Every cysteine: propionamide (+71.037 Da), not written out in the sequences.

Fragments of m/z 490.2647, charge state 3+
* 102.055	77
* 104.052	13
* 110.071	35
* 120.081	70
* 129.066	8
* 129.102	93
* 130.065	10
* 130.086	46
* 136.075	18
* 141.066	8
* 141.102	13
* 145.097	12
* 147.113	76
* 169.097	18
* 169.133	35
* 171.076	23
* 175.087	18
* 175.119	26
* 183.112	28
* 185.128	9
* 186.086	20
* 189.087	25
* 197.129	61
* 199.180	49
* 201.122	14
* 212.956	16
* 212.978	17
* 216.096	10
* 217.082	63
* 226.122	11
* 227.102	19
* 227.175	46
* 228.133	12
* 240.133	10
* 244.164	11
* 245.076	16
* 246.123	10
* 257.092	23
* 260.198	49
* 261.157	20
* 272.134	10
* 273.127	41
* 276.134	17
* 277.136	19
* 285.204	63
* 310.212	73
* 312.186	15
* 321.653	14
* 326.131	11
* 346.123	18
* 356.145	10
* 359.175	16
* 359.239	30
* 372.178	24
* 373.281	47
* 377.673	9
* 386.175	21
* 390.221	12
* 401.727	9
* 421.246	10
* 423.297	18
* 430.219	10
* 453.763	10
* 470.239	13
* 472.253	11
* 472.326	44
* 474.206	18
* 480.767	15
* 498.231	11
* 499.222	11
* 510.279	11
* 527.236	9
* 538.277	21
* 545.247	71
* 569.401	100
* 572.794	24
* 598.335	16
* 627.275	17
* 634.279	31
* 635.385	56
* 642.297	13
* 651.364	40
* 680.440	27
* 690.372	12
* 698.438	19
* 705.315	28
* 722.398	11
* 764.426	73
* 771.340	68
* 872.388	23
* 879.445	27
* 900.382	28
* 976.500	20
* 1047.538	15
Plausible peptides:
#1 AW(ox)RDPEEPVLLK (75%)
Observed mass: 1467.772 Da
Peak annotations:
569.401  y5
129.102  y1-H2O
102.055  E immonium
147.113  y1
310.212  PVL internal
545.247  b4
771.340  b6
285.204  y5^2
260.198  y2
373.281  y3
130.086  y1-NH3
273.127  b4^2
900.382  b7
872.388  a7
386.175  b6^2
698.438  y6
474.206  W(ox)RD internal
423.297  PVLL internal
598.335  y10^2
321.653  b5^2
642.297  b5
690.372  y11-H2O^2
498.231  RDPE internal
499.222  b8^2
453.763  y8-H2O^2
430.219  b3
356.145  PEE internal
246.123  a2
527.236  b4-H2O

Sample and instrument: Derived from Bos taurus. The sample: strain: German Holstein; material: kidney cortex and medulla; medium: total mixed ration, 15% crude protein. The digestion used trypsin. Note that the instrument was Q Exactive HF.